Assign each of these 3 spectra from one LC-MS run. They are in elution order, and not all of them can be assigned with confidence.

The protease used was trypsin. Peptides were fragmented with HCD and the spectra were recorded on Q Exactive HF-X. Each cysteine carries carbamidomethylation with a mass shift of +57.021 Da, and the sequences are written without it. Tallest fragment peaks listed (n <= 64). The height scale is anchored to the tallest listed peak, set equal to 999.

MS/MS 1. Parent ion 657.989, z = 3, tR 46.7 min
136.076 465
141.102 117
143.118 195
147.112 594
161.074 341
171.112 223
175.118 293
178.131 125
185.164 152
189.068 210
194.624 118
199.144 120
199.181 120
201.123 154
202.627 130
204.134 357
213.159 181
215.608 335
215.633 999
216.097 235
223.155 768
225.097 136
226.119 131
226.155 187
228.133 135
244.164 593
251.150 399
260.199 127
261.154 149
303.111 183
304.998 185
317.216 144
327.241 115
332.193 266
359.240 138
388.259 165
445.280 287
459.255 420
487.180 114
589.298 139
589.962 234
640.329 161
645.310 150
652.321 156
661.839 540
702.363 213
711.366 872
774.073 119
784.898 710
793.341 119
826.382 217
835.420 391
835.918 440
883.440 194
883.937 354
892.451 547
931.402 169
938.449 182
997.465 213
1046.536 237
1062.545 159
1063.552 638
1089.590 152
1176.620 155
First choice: GMNTFVLR[+14.0157]PHCGEAGSPK, moderate or GMNTFVLRPHCGE[+14.0157]AGSPK, very weak
Localization is not certain.
What each peak is for the leading candidate: {"147.112": "y1", "161.074": "a2", "189.068": "b2", "216.097": "internal-AGS", "226.155": "y2-18", "244.164": "y2", "303.111": "b3", "459.255": "y5", "645.310": "y7", "661.839": "y12^2", "702.363": "y13-18^2", "711.366": "y13^2", "784.898": "y14^2", "835.420": "y15^2", "835.918": "y15^2+i", "883.440": "y16-18^2", "883.937": "y16-17^2", "892.451": "y16^2"}

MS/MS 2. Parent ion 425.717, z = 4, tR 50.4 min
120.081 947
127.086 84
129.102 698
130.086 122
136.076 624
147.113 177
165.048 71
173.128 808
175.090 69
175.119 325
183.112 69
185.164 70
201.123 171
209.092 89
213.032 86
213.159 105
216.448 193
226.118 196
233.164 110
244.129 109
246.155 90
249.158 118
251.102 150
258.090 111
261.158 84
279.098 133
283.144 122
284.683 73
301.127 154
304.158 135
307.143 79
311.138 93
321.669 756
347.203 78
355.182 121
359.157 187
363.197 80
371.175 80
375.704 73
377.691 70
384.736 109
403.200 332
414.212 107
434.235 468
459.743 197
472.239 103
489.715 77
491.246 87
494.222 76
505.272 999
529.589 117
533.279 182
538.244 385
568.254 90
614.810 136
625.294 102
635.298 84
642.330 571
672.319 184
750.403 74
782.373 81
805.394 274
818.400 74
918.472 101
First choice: no reliable match

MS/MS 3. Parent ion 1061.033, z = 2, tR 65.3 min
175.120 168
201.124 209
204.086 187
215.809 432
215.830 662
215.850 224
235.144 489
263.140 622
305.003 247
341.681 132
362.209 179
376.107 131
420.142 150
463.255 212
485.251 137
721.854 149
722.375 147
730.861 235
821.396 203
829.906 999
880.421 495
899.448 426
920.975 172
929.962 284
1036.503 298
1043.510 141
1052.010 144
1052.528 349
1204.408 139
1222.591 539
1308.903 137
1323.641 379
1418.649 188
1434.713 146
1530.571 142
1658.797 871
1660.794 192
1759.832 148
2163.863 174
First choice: unidentified